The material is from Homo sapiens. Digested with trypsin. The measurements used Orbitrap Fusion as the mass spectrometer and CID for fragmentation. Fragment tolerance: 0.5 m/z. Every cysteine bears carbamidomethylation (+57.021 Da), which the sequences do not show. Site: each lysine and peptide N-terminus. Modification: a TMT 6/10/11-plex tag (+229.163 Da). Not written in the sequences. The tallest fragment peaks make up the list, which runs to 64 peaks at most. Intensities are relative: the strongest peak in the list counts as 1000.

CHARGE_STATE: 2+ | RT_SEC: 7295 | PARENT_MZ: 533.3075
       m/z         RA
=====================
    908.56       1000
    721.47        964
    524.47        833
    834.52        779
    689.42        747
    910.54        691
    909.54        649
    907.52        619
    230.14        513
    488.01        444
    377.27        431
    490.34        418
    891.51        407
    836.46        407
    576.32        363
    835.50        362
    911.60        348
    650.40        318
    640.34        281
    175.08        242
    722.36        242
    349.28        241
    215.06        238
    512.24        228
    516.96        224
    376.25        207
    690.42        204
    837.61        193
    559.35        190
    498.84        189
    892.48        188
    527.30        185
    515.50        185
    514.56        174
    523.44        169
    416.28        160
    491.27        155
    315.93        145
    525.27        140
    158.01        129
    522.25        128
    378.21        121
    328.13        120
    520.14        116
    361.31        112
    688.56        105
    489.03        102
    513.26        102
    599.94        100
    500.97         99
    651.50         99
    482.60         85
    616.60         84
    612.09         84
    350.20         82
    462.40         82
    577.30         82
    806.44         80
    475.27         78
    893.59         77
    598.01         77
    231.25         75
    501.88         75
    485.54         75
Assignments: 175.08: y_1, 416.28: y_4, 576.32: y_5, 689.42: y_6, 377.27: b_1, 490.34: b_2, 650.40: b_3, 721.47: b_4, 834.52: b_5, 891.51: b_6, 559.35: y_5-NH3, 349.28: a_1, 462.40: a_2, 806.44: a_5, 524.47: parent-H2O++, 378.21: b_1 M+1, 491.27: b_2 M+1, 577.30: y_5 M+1, 651.50: b_3 M+1, 690.42: y_6 M+1, 722.36: b_4 M+1, 835.50: b_5 M+1, 892.48: b_6 M+1
What it could be:
1. FLCALGR (0.99)
Calculated monoisotopic mass: 1064.6004 Da
Mass error: +0.1 ppm
Bonds covered: 6 of 6
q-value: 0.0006
Taxon: Homo sapiens
Measured neutral mass: 1064.600 Da